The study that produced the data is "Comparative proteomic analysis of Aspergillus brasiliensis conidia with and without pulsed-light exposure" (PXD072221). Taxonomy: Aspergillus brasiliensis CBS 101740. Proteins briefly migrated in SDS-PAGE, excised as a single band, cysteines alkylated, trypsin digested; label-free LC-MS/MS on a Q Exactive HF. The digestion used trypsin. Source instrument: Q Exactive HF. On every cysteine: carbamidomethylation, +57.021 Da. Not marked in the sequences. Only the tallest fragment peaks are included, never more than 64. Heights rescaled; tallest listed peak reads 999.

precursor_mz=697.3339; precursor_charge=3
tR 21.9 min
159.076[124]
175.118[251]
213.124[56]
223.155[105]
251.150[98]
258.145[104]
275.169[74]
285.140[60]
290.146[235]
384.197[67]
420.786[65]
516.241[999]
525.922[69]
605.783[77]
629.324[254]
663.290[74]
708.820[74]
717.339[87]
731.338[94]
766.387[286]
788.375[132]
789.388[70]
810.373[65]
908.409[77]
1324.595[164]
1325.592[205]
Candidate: SAVQEHIDTTNQHLPEDR (very strong, 99%)
Precursor error: -1.2 ppm
Bonds covered: 10 of 17
Protein match: Fatty acid synthase subunit beta (ASPBRDRAFT_194025, A0A1L9UV02)
Protein positions: 359-376
Taxon: Aspergillus brasiliensis
Observed mass: 2088.980 Da
Residues the ladder does not order: S1-A2, Q4-E5, H6-I7, T9-Q12, P15-E16
Peak identities:
y4: 516.24
y6: 766.39
y5: 629.32
y1: 175.12
y2: 290.15
y11: 1325.59
b12: 1324.60
y13^2+: 788.38
b2: 159.08
internal-HI-CO: 223.16
b3: 258.15
internal-HI: 251.15
b13^2+: 731.34
y10^2+: 605.78
y15-NH3^2+: 908.41